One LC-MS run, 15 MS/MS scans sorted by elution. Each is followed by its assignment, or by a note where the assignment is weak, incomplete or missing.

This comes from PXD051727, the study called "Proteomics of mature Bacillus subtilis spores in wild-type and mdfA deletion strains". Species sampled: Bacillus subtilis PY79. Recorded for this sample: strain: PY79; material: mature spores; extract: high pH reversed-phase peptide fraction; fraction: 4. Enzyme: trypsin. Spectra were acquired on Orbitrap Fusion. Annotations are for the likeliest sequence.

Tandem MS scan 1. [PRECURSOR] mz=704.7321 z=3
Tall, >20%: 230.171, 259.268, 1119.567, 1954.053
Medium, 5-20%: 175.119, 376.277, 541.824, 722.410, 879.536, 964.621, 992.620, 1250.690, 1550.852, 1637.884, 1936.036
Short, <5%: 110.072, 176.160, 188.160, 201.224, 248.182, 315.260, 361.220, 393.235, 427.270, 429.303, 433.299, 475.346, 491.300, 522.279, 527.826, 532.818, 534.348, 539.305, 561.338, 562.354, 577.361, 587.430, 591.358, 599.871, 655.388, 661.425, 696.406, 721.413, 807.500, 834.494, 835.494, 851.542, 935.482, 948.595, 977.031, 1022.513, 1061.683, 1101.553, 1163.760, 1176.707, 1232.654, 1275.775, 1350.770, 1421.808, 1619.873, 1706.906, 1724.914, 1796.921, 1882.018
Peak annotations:
175.119: y1
561.338: y5
935.482: y9
1022.513: y10
1119.567: y11
1232.654: y12
393.235: b1
522.279: b2
879.536: b3
992.620: b4
1176.707: b6
1350.770: b8
1421.808: b9
1550.852: b10
1637.884: b11
1724.914: b12
1101.553: y11-H2O
1619.873: b11-H2O
1706.906: b12-H2O
851.542: a3
964.621: a4
230.171: tag ion
Candidates, best first:
  (tmt)-YEK(tmt)IPSSSAESSVIR selected as M+1 0.99

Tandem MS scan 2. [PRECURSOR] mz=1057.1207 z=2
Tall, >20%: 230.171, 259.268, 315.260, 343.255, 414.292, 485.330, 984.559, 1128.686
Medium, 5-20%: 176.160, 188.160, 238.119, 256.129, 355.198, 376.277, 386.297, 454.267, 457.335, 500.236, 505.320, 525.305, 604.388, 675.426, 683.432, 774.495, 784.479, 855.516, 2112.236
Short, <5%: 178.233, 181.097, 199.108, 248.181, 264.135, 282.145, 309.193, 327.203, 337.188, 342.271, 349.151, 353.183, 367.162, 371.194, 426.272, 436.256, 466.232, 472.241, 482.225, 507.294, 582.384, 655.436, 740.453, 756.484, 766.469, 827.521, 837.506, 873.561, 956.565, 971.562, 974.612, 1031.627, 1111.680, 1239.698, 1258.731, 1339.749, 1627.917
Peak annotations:
376.277: y1
505.320: y2
604.388: y3
675.426: y4
774.495: y5
873.561: y6
974.612: y7
1031.627: y8
1128.686: y9
1627.917: y14
343.255: b1
414.292: b2
485.330: b3
582.384: b4
683.432: b5
784.479: b6
855.516: b7
984.559: b8
756.484: y5-H2O
766.469: b6-H2O
837.506: b7-H2O
315.260: a1
386.297: a2
457.335: a3
655.436: a5
827.521: a7
956.565: a8
2112.236: prec
181.097: int PT-H2O
199.108: int PT
238.119: int PGT-H2O
256.129: int PGT
355.198: int PGTV
371.194: int APTT
454.267: int PGTVV
500.236: int PTTAE
525.305: int PGTVVA
230.171: tag ion
Candidates, best first:
  (tmt)-IAAPTTAEPGTVVAVEK(tmt) selected as M+1 0.99

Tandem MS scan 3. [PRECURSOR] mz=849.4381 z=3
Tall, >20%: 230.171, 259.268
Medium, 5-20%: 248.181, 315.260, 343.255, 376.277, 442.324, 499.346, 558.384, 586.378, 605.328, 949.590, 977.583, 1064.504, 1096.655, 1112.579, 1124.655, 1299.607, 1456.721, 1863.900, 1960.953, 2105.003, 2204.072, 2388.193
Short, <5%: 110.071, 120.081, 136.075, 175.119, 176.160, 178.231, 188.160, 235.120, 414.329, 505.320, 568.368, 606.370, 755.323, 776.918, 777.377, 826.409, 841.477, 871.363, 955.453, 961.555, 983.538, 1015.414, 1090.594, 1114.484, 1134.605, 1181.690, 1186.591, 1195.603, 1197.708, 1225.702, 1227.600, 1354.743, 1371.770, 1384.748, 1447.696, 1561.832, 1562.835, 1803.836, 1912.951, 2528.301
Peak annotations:
376.277: y1
505.320: y2
606.370: y3
961.555: y7
1090.594: y8
1227.600: y9
1447.696: y11
1863.900: y15
1960.953: y16
2105.003: y18
2204.072: y19
343.255: b1
442.324: b2
499.346: b3
586.378: b4
1456.721: b12
568.368: b4-H2O
315.260: a1
414.329: a2
558.384: a4
136.075: Y immonium
230.171: tag ion
Candidates, best first:
  (tmt)-LVGSPPGYVGYDEGGQLTEK(tmt) plus a sodium ion in place of a proton (+21.982 Da), site not determined 0.90

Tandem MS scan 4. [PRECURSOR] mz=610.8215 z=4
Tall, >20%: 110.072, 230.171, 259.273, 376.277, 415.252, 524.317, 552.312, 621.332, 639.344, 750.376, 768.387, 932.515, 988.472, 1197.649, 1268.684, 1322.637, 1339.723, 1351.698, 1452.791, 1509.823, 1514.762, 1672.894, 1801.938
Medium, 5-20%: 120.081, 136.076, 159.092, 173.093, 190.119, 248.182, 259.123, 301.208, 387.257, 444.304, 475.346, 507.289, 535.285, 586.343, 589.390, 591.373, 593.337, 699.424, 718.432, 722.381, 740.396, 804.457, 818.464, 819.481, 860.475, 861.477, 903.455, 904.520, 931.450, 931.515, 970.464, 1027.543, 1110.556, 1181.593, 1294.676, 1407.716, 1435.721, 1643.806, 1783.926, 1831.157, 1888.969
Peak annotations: -
Candidates, best first: no confident match

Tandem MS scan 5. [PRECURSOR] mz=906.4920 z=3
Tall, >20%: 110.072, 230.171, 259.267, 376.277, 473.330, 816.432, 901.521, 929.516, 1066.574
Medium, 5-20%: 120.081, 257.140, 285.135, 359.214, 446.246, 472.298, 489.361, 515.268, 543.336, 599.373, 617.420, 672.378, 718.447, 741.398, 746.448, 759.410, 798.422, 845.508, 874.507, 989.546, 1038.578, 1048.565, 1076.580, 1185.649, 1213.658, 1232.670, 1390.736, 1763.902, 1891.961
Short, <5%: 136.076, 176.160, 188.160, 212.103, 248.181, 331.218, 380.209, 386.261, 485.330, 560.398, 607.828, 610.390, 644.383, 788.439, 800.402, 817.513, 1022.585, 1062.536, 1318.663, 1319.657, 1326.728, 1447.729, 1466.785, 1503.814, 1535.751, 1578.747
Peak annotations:
376.277: y1
489.361: y2
560.398: y3
617.420: y4
989.546: y8
1076.580: y9
1232.670: y11
1390.736: y13
1503.814: y14
359.214: b1
472.298: b2
543.336: b3
672.378: b4
759.410: b5
816.432: b6
929.516: b7
1066.574: b8
1326.728: b10
607.828: y11-H2O²⁺
741.398: b5-H2O
798.422: b6-H2O
1048.565: b8-H2O
1466.785: b12-H2O
331.218: a1
644.383: a4
788.439: a6
901.521: a7
1038.578: a8
257.140: int HF-CO
285.135: int HF
110.072: H immonium
120.081: F immonium
230.171: tag ion
Candidates, best first:
  (tmt)-ELAESGIHFIGTGVSGGEEGALK(tmt) selected as M+1 0.99

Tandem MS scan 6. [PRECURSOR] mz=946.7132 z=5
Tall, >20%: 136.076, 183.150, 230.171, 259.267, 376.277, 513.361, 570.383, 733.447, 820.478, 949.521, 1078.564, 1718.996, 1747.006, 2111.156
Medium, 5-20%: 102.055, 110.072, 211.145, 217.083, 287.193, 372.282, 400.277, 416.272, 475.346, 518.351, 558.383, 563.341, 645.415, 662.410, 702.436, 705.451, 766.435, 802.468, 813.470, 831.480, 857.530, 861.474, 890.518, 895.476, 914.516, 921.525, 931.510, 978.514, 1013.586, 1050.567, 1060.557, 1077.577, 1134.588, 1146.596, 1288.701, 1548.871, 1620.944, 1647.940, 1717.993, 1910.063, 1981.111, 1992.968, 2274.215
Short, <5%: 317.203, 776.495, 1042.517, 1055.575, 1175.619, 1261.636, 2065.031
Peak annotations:
376.277: y1
518.351: y3
857.530: y6
1620.944: y10
1717.993: y11
317.203: b1
416.272: b2
563.341: b3
662.410: b4
890.518: b6
1134.588: b8
1548.871: b10
1647.940: b11
1747.006: b12
1910.063: b13
1981.111: b14
1055.575: b15²⁺
802.468: y10-NH3²⁺
861.474: int PNYEK(tmt)
102.055: E immonium
110.072: H immonium
136.076: Y immonium
230.171: tag ion
1718.996: y11+i
Candidates, best first:
  (tmt)-SVFVLDEN(deam)GK(tmt)VVYAEYVSEATNHPNYEK(tmt)PIEAAK(tmt) selected as M+1 0.85
  (tmt)-SVFVLDEN(deam)GK(tmt)VVYAEYVSEATN(deam)HPNYEK(tmt)PIEAAK(tmt) 0.05

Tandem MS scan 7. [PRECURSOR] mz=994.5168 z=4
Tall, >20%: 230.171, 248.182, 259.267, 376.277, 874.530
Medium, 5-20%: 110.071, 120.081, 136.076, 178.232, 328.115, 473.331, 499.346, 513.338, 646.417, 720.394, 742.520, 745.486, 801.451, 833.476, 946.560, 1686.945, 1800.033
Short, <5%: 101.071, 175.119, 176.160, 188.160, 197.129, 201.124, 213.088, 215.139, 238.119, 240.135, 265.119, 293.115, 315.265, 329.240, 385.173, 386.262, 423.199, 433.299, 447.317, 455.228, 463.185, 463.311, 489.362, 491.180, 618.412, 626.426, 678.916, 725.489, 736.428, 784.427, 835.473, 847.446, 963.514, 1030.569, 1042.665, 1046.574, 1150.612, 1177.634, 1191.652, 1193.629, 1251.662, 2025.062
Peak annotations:
376.277: y1
463.311: y2
963.514: y15²⁺
2025.062: y16
386.262: b2
499.346: b3
646.417: b4
745.486: b5
874.530: b6
385.173: int EPGT
423.199: int VGEH
110.071: H immonium
120.081: F immonium
136.076: Y immonium
230.171: tag ion
Candidates, best first:
  (tmt)-GVIFVEPGTEVYEGMIVGEHNRDN(deam)DLVVNVSK(tmt) 0.35
  (tmt)-GVIFVEPGTEVYEGMIVGEHN(deam)RDNDLVVNVSK(tmt) 0.35
  (tmt)-GVIFVEPGTEVYEGMIVGEHNRDNDLVVN(deam)VSK(tmt) 0.20

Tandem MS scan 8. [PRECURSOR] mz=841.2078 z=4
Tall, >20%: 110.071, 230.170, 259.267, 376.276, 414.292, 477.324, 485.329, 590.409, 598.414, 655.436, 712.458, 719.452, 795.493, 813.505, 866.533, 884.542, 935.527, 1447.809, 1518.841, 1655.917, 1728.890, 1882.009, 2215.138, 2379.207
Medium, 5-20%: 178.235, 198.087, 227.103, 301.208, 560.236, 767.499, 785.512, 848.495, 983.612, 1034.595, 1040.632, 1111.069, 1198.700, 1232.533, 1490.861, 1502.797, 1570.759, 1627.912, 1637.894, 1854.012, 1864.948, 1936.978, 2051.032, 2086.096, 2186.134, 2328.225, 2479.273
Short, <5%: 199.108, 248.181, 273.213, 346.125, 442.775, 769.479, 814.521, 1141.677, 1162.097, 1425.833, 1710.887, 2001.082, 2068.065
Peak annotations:
376.276: y1
477.324: y2
590.409: y3
719.452: y4
848.495: y5
935.527: y6
1034.595: y7
1728.890: y13
1936.978: y15
2051.032: y16
1111.069: y18²⁺
2379.207: y20
301.208: b1
414.292: b2
485.329: b3
598.414: b4
655.436: b5
712.458: b6
813.505: b7
884.542: b8
983.612: b9
1040.632: b10
1141.677: b11
1198.700: b12
1425.833: b14
1882.009: b18
2086.096: b20
2215.138: b21
2328.225: b22
1710.887: y13-H2O
795.493: b7-H2O
866.533: b8-H2O
273.213: a1
785.512: a7
1854.012: a18
346.125: int SEE
110.071: H immonium
230.170: tag ion
Candidates, best first:
  (tmt)-ALAIGGTAVGTGINAHPEFGELVSEEITK(tmt), carrying a sodium ion in place of a proton (+21.982 Da) at an undetermined site 0.90

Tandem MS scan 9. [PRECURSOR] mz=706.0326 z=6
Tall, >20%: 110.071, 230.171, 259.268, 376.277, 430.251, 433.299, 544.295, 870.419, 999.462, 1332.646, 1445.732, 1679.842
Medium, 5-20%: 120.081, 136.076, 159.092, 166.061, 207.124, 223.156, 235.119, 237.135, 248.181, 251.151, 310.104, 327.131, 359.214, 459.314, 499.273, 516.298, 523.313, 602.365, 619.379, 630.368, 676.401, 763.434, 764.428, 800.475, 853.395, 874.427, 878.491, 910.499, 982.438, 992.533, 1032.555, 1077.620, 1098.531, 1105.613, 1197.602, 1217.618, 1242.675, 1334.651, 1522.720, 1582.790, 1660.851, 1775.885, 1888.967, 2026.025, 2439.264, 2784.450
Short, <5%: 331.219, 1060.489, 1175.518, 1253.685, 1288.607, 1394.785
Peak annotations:
376.277: y1
433.299: y2
619.379: y3
676.401: y4
763.434: y5
910.499: y6
1217.618: y9
1332.646: y10
1445.732: y11
1582.790: y12
1679.842: y13
2784.450: y20
359.214: b1
430.251: b2
544.295: b3
870.419: b6
999.462: b7
1098.531: b8
1197.602: b9
1334.651: b10
2439.264: b17
1775.885: y14-NH3
1888.967: y15-H2O
853.395: b6-NH3
982.438: b7-NH3
331.219: a1
516.298: a3
207.124: int PH-CO
223.156: int HI-CO
235.119: int PH
237.135: int VH
251.151: int HI
327.131: int PND
110.071: H immonium
120.081: F immonium
136.076: Y immonium
159.092: W immonium
230.171: tag ion
Candidates, best first:
  (tmt)-EANPNDEVVHIDLYK(tmt)ENIPHIDADVFSGWGK(tmt) plus a sodium ion in place of a proton (+21.982 Da), site not determined 0.90

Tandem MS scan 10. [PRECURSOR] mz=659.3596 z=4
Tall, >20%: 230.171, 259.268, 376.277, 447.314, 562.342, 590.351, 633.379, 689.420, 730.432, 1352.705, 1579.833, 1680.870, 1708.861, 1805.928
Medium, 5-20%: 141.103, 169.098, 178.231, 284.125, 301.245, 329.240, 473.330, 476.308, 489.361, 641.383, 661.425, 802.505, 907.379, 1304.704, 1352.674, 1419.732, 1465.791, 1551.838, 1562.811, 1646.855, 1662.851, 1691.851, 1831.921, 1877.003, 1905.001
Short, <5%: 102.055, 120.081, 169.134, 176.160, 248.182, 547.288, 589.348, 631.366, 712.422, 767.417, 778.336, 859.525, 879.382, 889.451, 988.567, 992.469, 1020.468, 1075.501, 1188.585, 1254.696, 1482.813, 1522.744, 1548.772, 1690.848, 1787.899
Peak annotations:
376.277: y1
447.314: y2
562.342: y3
633.379: y4
730.432: y5
1419.732: y11
1646.855: y13
329.240: b1
476.308: b2
590.351: b3
689.420: b4
802.505: b5
859.525: b6
988.567: b7
1352.705: b10
1465.791: b11
1579.833: b12
1708.861: b13
1805.928: b14
1905.001: b15
712.422: y5-H2O
1562.811: b12-NH3
1691.851: b13-NH3
301.245: a1
661.425: a4
1551.838: a12
1877.003: a15
141.103: int PA-CO
169.098: int PA
284.125: int PAD
102.055: E immonium
120.081: F immonium
230.171: tag ion
Candidates, best first:
  (tmt)-VFNVLGENIDLNEPVPADAK(tmt), carrying a sodium ion in place of a proton (+21.982 Da) at an undetermined site 0.90

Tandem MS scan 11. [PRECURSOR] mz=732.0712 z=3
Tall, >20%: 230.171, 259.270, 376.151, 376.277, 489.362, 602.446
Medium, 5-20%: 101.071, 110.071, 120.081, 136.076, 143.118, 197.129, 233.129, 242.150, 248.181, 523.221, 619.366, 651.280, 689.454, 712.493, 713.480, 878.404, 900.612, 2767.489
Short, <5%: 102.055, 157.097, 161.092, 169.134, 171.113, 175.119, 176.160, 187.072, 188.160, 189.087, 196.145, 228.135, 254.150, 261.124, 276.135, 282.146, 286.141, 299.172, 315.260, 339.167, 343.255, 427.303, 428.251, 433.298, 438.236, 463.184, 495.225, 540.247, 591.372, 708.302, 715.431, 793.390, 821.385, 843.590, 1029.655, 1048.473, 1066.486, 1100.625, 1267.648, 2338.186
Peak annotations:
376.277: y1
489.362: y2
602.446: y3
843.590: y5
900.612: y6
1029.655: y7
189.087: b2
286.141: b3
1066.486: b10
712.493: y4-H2O
713.480: y4-NH3
1048.473: b10-H2O
161.092: a2
143.118: int GL-CO
157.097: int GV
171.113: int GL
187.072: int EG
228.135: int GLG
233.129: int PY-CO
242.150: int LQ
261.124: int PY
276.135: int FQ
299.172: int QGL
376.151: int PYD
463.184: int SPYD
523.221: int PYDF
651.280: int PYDFQ
708.302: int PYDFQG
101.071: Q immonium
102.055: E immonium
120.081: F immonium
136.076: Y immonium
230.171: tag ion
Candidates, best first:
  TSPYDFQGLGVEGLQILK(tmt) 0.99

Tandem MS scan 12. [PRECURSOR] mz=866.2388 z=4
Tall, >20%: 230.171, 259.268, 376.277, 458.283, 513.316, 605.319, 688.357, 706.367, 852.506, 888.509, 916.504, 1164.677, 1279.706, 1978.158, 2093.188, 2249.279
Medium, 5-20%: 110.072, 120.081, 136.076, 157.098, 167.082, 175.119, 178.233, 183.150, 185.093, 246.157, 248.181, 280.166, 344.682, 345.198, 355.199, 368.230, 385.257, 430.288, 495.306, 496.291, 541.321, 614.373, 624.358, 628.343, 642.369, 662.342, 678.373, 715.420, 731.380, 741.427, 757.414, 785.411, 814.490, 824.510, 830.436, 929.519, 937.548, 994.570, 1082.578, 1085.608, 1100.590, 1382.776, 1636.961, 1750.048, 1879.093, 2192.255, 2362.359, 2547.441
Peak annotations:
175.119: y1
385.257: y3
513.316: y4
628.343: y5
741.427: y6
937.548: y8
994.570: y9
1164.677: y11
1279.706: y12
1636.961: y13
1750.048: y14
1879.093: y15
1978.158: y16
2093.188: y17
2192.255: y18
2249.279: y19
2362.359: y20
345.198: b1
458.283: b2
605.319: b3
706.367: b4
916.504: b6
1100.590: b8
368.230: y3-NH3
495.306: y4-H2O
496.291: y4-NH3
541.321: b3-CH4SO
642.369: b4-CH4SO
688.357: b4-H2O
785.411: b5-H2O
852.506: b6-CH4SO
1082.578: b8-H2O
430.288: a2
678.373: a4
888.509: a6
157.098: int GV
167.082: int PS-H2O
185.093: int PS
355.199: int PSIG
715.420: int EIK(tmt)N(deam)
230.171: tag ion
Candidates, best first:
  (tmt)-DIM(ox)TPLPSIGVDVEIK(tmt)N(deam)GIGPVIDQPIR 0.99

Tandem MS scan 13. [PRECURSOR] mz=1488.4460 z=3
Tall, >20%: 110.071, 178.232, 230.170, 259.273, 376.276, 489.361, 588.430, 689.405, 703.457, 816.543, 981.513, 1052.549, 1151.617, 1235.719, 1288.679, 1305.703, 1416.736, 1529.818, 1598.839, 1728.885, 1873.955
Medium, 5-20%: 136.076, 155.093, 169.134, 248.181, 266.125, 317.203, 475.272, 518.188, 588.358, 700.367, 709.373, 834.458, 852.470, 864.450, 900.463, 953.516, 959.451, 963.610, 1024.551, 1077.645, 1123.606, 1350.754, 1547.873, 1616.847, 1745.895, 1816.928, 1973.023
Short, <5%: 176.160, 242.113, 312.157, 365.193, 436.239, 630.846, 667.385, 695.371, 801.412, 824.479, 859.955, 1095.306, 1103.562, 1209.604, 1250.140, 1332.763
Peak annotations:
376.276: y1
489.361: y2
588.430: y3
703.457: y4
816.543: y5
963.610: y6
1077.645: y7
1235.719: y9
1350.754: y10
317.203: b1
475.272: b3
588.358: b4
689.405: b5
852.470: b6
981.513: b7
1052.549: b8
1151.617: b9
1288.679: b10
1416.736: b11
1529.818: b12
1616.847: b13
1745.895: b14
1816.928: b15
1873.955: b16
1973.023: b17
834.458: b6-H2O
1598.839: b13-H2O
864.450: b14-H2O²⁺
900.463: b15-NH3²⁺
1250.140: b23-NH3²⁺
824.479: a6
953.516: a7
1024.551: a8
266.125: int HQ
312.157: int DPV
365.193: int VHQ
110.071: H immonium
136.076: Y immonium
230.170: tag ion
Candidates, best first:
  (tmt)-SGTLTYEAVHQLSEAGVGQSTAVGIGGDPVN(deam)GTNFIDVLK(tmt) selected as M+2 0.90

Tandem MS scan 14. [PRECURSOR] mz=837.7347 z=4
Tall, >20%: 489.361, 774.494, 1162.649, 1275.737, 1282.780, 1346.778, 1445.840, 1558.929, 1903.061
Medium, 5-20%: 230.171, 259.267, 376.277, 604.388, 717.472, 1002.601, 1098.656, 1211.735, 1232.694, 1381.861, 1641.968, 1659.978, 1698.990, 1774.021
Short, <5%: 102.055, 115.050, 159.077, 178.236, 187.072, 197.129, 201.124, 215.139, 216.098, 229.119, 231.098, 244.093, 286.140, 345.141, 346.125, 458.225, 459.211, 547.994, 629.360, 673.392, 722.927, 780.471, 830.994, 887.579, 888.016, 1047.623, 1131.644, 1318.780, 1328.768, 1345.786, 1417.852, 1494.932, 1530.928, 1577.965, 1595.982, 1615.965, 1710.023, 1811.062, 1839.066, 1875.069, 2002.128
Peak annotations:
376.277: y1
489.361: y2
604.388: y3
717.472: y4
774.494: y5
887.579: y6
1002.601: y7
1131.644: y8
1232.694: y9
1345.786: y10
673.392: y10²⁺
722.927: y11²⁺
1047.623: b5
1162.649: b6
1275.737: b7
1346.778: b8
1445.840: b9
1558.929: b10
1659.978: b11
1774.021: b13
1903.061: b14
2002.128: b15
1098.656: b6-CH4SO
1211.735: b7-CH4SO
1282.780: b8-CH4SO
1328.768: b8-H2O
1494.932: b10-CH4SO
1595.982: b11-CH4SO
1641.968: b11-H2O
1698.990: b12-H2O
1710.023: b13-CH4SO
1839.066: b14-CH4SO
1318.780: a8
1417.852: a9
1530.928: a10
1875.069: a14
115.050: int GG
159.077: int TG
187.072: int GE
197.129: int LT-H2O
201.124: int DI-CO
215.139: int LT
216.098: int TGG
229.119: int DI
231.098: int TE
244.093: int GGE
286.140: int GEV
345.141: int TGGE
346.125: int TED
459.211: int ITED
102.055: E immonium
230.171: tag ion
Candidates, best first:
  (tmt)-K(tmt)AM(ox)LEDIAVLTGGEVITEDLGLDLK(tmt) selected as M+1 0.99

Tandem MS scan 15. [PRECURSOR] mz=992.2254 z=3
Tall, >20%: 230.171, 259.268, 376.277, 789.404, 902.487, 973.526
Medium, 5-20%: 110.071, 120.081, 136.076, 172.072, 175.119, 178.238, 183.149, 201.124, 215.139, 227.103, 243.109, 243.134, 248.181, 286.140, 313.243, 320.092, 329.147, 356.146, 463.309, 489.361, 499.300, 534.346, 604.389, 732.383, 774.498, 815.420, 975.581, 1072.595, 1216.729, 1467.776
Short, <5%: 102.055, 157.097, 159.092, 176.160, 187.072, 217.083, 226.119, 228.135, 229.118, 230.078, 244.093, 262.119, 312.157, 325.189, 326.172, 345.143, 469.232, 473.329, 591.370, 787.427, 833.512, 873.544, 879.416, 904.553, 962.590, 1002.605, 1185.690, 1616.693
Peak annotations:
376.277: y1
489.361: y2
604.389: y3
774.498: y5
1002.605: y7
789.404: b5
902.487: b6
973.526: b7
1072.595: b8
244.093: int GGE
286.140: int GEV
345.143: int TGGE
102.055: E immonium
230.171: tag ion
Candidates, best first:
  (tmt)-AMLEDIAVLTGGEVITEDLGLDLK(tmt) selected as M+1 0.90